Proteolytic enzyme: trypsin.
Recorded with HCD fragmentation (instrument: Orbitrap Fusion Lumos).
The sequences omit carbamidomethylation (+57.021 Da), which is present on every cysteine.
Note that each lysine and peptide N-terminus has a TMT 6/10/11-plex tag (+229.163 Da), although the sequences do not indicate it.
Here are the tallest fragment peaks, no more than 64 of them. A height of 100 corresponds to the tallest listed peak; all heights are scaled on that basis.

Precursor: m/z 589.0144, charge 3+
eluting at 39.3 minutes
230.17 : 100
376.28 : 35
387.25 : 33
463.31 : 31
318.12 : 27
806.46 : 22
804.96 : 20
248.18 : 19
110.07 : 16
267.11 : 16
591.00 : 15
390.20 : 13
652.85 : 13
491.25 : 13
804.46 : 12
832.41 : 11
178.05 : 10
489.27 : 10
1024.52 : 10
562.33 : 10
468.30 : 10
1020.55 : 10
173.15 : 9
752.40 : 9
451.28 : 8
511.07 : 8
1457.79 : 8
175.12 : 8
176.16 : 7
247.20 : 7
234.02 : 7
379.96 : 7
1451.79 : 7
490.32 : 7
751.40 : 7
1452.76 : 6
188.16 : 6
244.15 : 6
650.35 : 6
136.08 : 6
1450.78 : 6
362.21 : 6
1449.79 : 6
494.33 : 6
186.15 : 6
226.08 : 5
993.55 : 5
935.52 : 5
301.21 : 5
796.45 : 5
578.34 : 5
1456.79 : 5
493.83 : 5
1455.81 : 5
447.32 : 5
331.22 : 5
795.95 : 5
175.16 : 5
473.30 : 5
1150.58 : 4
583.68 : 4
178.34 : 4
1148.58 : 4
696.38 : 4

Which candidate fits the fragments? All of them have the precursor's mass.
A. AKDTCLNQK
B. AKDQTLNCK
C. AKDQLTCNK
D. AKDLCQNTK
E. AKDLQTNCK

Answer: C
Match counts for b and y ions: 3 for A, 5 for B, 7 for C, 3 for D and 5 for E.

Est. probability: 99%
Fragment annotation:
230.17	cleaved tag
301.21	b1
376.28	y1
387.25	b3²⁺
451.28	b4²⁺
473.30	y2-NH3
490.32	y2
650.35	y3
751.40	y4